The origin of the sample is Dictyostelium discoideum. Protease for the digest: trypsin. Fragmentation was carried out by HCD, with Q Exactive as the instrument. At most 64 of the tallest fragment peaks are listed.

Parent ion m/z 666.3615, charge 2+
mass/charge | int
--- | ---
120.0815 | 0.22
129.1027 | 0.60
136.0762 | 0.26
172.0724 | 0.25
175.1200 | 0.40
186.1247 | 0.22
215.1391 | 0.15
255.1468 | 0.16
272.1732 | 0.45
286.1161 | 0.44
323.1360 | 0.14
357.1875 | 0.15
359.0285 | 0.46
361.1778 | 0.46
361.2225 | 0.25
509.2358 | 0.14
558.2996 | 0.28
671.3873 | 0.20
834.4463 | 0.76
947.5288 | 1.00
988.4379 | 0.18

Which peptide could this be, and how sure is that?
GNNVLYISAQPR
Probability correct: 0.99
Close rivals: -

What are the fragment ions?
136.0762 immonium Y, 172.0724 b2, 175.1200 y1, 255.1468 y2-NH3, 272.1732 y2, 286.1161 b3, 558.2996 y5, 671.3873 y6, 834.4463 y7, 947.5288 y8

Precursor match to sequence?
theoretical_mz=666.3570; error=+6.8 ppm.

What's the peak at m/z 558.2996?
The peak at m/z 558.2996 is assigned to y5, which represents the last 5 residues (SAQPR), charge 1+.

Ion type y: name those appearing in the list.
y1, y2, y5, y6, y7 and y8.